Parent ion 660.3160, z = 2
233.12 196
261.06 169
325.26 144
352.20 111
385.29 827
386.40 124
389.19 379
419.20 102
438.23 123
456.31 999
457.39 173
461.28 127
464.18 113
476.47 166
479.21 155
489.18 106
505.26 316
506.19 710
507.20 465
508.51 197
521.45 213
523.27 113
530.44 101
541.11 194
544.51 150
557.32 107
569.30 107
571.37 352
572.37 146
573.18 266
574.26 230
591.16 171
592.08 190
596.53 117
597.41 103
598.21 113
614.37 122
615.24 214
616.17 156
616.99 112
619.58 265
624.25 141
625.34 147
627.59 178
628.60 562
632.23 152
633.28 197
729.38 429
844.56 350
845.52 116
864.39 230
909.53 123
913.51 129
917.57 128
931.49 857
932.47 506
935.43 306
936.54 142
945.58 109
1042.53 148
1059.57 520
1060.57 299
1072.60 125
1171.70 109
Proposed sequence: M[+15.9949]LQSDSADAPLR
Estimated probability: 99%
Modified residues: oxidation on M1 | Calculated monoisotopic mass: 1318.6187 Da | Precursor error: -1.0 ppm | Explained intensity: 54% | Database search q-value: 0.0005 | From protein: Uncharacterized protein (TCDM_00495, V5BBT3) | Residues: 307-318
Explained peaks: 233.12 is a2; 261.06 is b2; 385.29 is y3; 386.40 is y3 isotope; 389.19 is b3; 438.23 is y4-H2O; 456.31 is y4; 457.39 is y4 isotope; 530.44 is y10++; 571.37 is y5; 572.37 is y5 isotope; 573.18 is b5-H2O; 591.16 is b5; 625.34 is y6-NH3; 729.38 is y7; 844.56 is y8; 845.52 is y8 isotope; 864.39 is b8; 913.51 is y9-H2O; 931.49 is y9; 932.47 is y9 isotope; 935.43 is b9; 936.54 is b9 isotope; 1042.53 is y10-NH3; 1059.57 is y10; 1060.57 is y10 isotope

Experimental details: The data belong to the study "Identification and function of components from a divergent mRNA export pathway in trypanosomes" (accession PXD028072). The sample originates from Trypanosoma cruzi Dm28c. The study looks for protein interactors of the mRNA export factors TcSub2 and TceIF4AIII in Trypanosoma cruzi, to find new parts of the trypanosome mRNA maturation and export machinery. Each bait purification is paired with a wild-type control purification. The digest was prepared with trypsin. The mass spectrometer was LTQ Orbitrap XL ETD. Fragment m/z values are accurate only to about 0.5.